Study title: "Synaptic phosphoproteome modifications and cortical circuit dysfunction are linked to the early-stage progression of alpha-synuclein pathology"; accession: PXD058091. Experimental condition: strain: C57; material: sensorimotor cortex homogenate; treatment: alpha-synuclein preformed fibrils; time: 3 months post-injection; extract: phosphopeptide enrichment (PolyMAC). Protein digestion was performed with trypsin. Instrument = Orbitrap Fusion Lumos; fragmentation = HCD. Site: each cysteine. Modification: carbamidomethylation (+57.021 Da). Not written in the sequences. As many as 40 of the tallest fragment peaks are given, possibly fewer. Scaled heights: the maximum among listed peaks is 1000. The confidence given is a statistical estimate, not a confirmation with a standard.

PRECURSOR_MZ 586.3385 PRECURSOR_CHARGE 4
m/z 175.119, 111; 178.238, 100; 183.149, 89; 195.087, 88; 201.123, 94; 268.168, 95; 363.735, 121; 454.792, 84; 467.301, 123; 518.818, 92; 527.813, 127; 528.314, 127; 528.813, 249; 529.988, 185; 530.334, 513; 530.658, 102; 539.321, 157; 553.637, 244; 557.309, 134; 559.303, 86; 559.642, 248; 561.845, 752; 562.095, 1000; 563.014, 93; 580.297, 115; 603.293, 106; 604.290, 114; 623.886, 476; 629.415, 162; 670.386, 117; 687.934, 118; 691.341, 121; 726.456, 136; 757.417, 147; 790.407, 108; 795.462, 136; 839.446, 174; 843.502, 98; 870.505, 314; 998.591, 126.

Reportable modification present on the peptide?
Yes, list phosphorylation on S15.

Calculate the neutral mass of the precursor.
M = (m/z − 1.00728) × 4 = 2341.325 Da.

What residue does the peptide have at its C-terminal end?
K (lysine).

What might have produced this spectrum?
RTPTTLSIKPLGAIS[+79.9663]PVLNRK
Confidence: near certain, 99%

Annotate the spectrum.
562.095 (precursor-H3PO4^4 iso1); 561.845 (precursor-H3PO4^4); 530.334 (y(4)); 623.886 (y(12)-H3PO4^2); 870.505 (b(8)); 629.415 (y(5)); 539.321 (b(10)-H2O^2); 757.417 (b(7)); 726.456 (y(6)); 557.309 (b(5)); 998.591 (b(9)); 363.735 (y(6)^2); 687.934 (y(13)-H3PO4^2); 670.386 (b(6)); 201.123 (internal LS); 518.818 (y(10)-H3PO4^2); 559.303 (y(10)-NH3^2); 454.792 (y(8)-H3PO4^2)

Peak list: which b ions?
b5, b6, b7, b8 and b9.